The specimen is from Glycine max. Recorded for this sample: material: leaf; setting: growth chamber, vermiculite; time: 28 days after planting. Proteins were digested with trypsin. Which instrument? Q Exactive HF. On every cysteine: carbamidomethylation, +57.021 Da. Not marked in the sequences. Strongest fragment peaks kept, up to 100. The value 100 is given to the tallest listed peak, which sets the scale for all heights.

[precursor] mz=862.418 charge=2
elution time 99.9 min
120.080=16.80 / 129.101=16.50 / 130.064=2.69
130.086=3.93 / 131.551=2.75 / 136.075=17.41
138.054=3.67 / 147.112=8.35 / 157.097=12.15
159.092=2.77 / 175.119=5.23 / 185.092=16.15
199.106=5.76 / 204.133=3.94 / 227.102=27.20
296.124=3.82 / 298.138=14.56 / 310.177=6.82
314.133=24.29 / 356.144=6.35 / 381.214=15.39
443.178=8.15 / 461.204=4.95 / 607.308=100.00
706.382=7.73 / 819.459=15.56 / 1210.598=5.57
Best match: SPEEAM(+15.99)MILVPEAYK - 0.55; alternatively SPEEAMM(+15.99)ILVPEAYK - 0.40
Neutral mass: 1722.821 Da
Assigned peaks (top candidate): y1-H2O = 129.101, y1-NH3 = 130.086, imm(Y) = 136.075, y1 = 147.112, a2 = 157.097, b2 = 185.092, int(PE-CO) = 199.106, int(PE) = 227.102, b3-H2O = 296.124, int(PEA) = 298.138, y2 = 310.177, b3 = 314.133, int(PEE) = 356.144, y3 = 381.214, b4 = 443.178, int(PEAY) = 461.204, y5 = 607.308, y6 = 706.382, y7 = 819.459, y10 = 1210.598